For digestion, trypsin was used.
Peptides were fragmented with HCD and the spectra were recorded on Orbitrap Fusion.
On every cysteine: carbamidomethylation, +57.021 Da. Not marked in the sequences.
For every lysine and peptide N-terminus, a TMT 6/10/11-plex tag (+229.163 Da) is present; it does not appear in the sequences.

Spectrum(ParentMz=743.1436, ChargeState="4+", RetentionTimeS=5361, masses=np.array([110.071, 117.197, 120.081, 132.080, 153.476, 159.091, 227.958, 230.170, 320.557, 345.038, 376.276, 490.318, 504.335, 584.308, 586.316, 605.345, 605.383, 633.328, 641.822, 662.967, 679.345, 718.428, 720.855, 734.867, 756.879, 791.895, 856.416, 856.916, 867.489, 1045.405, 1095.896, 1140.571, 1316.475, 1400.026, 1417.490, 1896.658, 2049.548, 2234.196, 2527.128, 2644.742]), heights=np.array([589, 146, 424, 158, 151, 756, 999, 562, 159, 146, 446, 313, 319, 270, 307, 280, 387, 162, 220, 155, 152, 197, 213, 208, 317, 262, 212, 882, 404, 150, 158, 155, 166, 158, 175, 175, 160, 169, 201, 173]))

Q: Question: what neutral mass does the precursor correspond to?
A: Take the m/z, subtract 1.00728, multiply what remains by 4, and you get 2968.545 Da.

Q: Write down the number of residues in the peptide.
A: The peptide is 23 residues long.

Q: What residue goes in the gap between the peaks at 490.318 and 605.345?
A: Delta = 115.027; match: aspartate (D) (residue mass 115.027).

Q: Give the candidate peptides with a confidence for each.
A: NAGNPLAHYDGTAAEILWQLDNK [high]

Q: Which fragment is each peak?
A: 110.071 imm(H) | 159.091 imm(W) | 230.170 whole tag | 376.276 y1 | 490.318 y2 | 584.308 b9 2+ | 586.316 b4 | 605.345 y3 | 641.822 b10 2+ | 718.428 y4 | 720.855 b12 2+ | 791.895 b14 2+ | 856.416 b15 2+ | 867.489 b7